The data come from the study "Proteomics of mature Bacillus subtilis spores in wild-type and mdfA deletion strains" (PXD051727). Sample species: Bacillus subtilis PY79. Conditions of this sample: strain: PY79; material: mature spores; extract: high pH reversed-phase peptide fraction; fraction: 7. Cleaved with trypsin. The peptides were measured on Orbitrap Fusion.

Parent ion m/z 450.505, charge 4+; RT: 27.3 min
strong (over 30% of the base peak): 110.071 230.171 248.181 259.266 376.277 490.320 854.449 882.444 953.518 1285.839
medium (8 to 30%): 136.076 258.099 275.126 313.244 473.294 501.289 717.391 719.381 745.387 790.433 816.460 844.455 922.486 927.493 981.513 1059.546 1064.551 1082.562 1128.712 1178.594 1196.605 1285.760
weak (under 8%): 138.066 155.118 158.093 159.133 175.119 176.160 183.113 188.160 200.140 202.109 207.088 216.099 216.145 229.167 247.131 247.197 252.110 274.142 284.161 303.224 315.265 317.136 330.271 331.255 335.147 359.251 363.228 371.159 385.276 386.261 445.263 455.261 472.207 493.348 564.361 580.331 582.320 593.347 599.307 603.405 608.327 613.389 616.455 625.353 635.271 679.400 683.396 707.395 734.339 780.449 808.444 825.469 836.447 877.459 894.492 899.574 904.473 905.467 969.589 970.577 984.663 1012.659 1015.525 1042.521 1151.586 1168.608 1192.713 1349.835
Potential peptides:
- [+229.1629]-HHNTYVTNLNK[+229.1629], very strong, 99%
Source protein: Superoxide dismutase [Mn] (sodA, P54375)
Observed mass: 1797.991 Da
Labelled peaks:
imm H: 110.071
imm Y: 136.076
cleaved tag: 230.171
y1-NH3: 359.251
y1: 376.277
y2-NH3: 473.294
y2: 490.320
y3: 603.405
b4: 719.381
a5: 854.449
b5: 882.444
a6: 953.518
b6: 981.513
b7-H2O: 1064.551
b7: 1082.562
a8: 1168.608
b8-H2O: 1178.594
b8: 1196.605